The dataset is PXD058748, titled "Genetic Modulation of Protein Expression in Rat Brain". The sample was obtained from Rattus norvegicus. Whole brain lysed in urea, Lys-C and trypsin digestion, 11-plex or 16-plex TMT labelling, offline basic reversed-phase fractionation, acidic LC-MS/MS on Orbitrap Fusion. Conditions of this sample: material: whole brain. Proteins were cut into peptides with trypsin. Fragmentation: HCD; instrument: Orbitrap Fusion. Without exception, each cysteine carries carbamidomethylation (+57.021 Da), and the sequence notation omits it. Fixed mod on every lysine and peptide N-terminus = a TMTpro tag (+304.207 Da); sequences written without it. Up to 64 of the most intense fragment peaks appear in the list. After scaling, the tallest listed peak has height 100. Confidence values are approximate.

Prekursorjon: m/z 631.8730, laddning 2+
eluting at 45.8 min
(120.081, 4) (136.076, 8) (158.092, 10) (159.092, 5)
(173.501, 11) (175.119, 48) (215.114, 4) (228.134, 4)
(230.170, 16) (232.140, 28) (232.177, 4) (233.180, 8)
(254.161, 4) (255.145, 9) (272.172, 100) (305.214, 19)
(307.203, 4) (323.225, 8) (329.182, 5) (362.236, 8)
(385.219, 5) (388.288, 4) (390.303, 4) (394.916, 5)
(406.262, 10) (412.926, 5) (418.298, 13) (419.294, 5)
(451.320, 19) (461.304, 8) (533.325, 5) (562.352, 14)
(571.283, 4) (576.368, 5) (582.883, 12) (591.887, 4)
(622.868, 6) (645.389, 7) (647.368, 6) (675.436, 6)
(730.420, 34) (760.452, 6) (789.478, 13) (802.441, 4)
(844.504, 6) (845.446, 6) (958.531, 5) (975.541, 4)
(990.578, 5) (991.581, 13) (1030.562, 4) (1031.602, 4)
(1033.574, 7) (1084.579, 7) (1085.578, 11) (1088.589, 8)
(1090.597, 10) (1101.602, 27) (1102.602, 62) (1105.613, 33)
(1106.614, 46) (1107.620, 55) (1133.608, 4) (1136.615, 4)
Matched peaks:
175.119,y_1 +R
730.420,y_8
845.446,y_9 +D
418.298,b_1 +I
533.325,b_2 +D
647.368,b_4 +GG
760.452,b_5 +I
975.541,b_8 +TGG
158.092,y_1-NH3
385.219,y_4-NH3
390.303,a_1
562.352,a_3
622.868,prec-H2O^2
305.214,whole tag
Suggested sequence: IDGGITGGLR, probability 0.99
Mods: only the fixed ones; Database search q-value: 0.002; Measured neutral mass: 1261.731 Da